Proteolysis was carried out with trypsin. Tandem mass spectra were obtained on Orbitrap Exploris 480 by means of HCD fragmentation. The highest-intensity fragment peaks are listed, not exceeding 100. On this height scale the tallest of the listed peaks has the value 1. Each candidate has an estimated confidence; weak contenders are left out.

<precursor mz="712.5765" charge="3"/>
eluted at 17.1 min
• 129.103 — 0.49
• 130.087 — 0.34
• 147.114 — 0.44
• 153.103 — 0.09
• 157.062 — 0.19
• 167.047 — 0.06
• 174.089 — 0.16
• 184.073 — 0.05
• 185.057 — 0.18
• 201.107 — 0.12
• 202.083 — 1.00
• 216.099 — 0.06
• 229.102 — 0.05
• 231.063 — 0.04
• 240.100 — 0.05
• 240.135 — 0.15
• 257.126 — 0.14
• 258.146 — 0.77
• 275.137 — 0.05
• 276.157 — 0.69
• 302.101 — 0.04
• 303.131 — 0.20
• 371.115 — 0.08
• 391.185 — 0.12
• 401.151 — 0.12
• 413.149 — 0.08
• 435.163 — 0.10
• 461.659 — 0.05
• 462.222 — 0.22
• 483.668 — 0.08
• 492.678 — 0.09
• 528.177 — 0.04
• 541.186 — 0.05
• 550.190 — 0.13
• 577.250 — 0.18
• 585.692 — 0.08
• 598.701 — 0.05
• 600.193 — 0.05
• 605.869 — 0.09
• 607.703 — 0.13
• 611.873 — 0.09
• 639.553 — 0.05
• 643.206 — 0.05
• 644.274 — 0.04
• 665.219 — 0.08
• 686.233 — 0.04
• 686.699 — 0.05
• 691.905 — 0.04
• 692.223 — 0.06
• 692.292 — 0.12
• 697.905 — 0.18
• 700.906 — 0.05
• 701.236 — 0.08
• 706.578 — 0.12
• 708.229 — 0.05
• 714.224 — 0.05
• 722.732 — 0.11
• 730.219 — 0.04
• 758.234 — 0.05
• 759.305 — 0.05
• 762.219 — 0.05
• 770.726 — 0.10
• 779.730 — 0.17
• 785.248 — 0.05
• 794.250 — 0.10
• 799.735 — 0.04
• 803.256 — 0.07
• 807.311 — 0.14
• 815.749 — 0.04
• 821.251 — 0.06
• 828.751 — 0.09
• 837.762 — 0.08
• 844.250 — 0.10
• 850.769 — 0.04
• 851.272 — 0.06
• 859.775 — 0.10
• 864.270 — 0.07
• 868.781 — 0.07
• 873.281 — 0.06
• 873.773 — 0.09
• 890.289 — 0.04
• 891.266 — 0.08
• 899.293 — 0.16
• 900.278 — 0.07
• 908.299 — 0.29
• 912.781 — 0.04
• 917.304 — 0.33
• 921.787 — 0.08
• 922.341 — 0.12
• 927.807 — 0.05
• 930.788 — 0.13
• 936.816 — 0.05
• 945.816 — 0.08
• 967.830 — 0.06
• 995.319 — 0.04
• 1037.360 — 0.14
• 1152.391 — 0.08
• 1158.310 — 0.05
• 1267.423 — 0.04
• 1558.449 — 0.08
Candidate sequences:
- SNTPMGDKDDDDDDDADEK plus a calcium ion in place of two protons (+37.947 Da), site not determined | 90%
Marked peaks: {"y_1": 147.114, "y_2": 276.157, "y_3": 391.185, "y_4": 462.222, "y_5": 577.250, "y_7": 807.311, "y_8": 922.341, "y_9": 1037.360, "y_10": 1152.391, "y_11": 1267.423, "y_14²⁺": 803.256, "y_15²⁺": 868.781, "y_16²⁺": 917.304, "y_16³⁺": 611.873, "y_17²⁺": 967.830, "b_2": 202.083, "b_3": 303.131, "b_8²⁺": 435.163, "b_9²⁺": 492.678, "b_10²⁺": 550.190, "b_11²⁺": 607.703, "b_12²⁺": 665.219, "b_13²⁺": 722.732, "b_15²⁺": 837.762, "b_16²⁺": 873.281, "b_17²⁺": 930.788, "b_18²⁺": 995.319, "y_1-H2O": 129.103, "y_1-NH3": 130.087, "y_2-H2O": 258.146, "y_14-H2O²⁺": 794.250, "y_15-H2O²⁺": 859.775, "y_16-H2O²⁺": 908.299, "b_2-H2O": 184.073, "b_2-NH3": 185.057, "b_9-H2O²⁺": 483.668, "b_10-H2O²⁺": 541.186, "b_11-H2O²⁺": 598.701, "b_13-NH3²⁺": 714.224, "b_15-H2O²⁺": 828.751, "b_16-H2O²⁺": 864.270, "b_17-H2O²⁺": 921.787, "a_2": 174.089, "a_3": 275.137, "prec-H2O³⁺": 706.578, "internal-PM-CO": 201.107, "internal-NT": 216.099, "internal-PM": 229.102, "internal-DD": 231.063, "internal-DDA": 302.101}